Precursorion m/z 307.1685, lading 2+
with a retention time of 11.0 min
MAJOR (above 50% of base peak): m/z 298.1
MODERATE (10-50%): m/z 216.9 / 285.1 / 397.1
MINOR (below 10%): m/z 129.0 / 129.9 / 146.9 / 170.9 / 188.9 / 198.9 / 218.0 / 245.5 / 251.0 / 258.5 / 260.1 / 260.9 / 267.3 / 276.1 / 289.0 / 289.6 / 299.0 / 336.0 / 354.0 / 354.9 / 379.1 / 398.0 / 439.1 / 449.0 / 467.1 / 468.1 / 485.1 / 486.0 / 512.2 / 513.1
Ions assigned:
y1-H2O: 129.0
y1: 146.9
a4: 285.1
parent-H2O++: 298.1
b6: 467.1
b6 M+1: 468.1
y6: 512.2
y6 M+1: 513.1
Best candidate: TGGPGPK
ID confidence: likely

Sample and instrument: This sample is of Homo sapiens origin. The study asks which serum proteins travel with IgA1 in circulating immune complexes in IgA nephropathy. Serum IgA1 from patients and healthy controls was purified and separated by size exclusion chromatography into three molecular forms: immune complexes, polymeric IgA1 and monomeric IgA1. Each form was proteolytically digested and its proteome profiled by LC-MS. Protease: trypsin. Instrument of acquisition: LTQ Orbitrap Velos. Fragment m/z values are accurate only to about 0.5.